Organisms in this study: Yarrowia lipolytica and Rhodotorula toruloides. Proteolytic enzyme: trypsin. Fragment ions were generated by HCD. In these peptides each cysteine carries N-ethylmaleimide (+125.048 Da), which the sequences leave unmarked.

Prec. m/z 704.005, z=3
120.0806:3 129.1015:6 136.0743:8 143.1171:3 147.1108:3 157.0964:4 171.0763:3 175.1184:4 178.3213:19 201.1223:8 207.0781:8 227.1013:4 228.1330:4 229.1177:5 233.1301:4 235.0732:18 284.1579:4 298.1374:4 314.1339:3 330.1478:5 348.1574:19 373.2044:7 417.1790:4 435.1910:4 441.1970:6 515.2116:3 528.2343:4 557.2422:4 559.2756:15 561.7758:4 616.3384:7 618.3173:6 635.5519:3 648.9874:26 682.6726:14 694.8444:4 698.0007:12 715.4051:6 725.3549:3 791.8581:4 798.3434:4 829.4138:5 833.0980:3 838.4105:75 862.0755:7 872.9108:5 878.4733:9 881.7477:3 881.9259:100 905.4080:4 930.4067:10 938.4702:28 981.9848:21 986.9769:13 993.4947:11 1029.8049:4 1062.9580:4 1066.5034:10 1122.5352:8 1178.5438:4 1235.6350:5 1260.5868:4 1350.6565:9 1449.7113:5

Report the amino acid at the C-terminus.
It is lysine (K).

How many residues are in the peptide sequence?
Residue count: 18.

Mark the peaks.
147.11 -> y(1), 373.20 -> y(3), 616.34 -> y(5), 715.41 -> y(6), 878.47 -> y(7), 993.49 -> y(8), 1122.54 -> y(9), 561.78 -> y(9)^2+, 1235.64 -> y(10), 618.32 -> y(10)^2+, 1350.66 -> y(11), 1449.71 -> y(12), 725.35 -> y(12)^2+, 838.41 -> y(14)^2+, 881.93 -> y(15)^2+, 938.47 -> y(16)^2+, 981.98 -> y(17)^2+, 235.07 -> b(2), 348.16 -> b(3), 435.19 -> b(4), 129.10 -> y(1)-H2O, 829.41 -> y(14)-H2O^2+, 872.91 -> y(15)-H2O^2+, 171.08 -> b(2)-CH4SO, 284.16 -> b(3)-CH4SO, 330.15 -> b(3)-H2O, 417.18 -> b(4)-H2O, 207.08 -> a(2), 682.67 -> precursor-CH4SO^3+, 698.00 -> precursor-H2O^3+, 201.12 -> SI internal, 227.10 -> PE internal, 229.12 -> EV internal, 314.13 -> SPE internal, 441.20 -> PEVD internal, 136.07 -> Y immonium

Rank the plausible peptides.
M[+15.9949]SISPEVDLEDYVSRPEK
Probability correct: 0.99

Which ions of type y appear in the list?
y1, y3, y5, y6, y7, y8, y9, y10, y11, y12, y14, y15, y16 and y17.

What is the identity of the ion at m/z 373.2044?
The m/z 373.2044 peak is y(3), meaning the last 3 residues (PEK), charge 1+.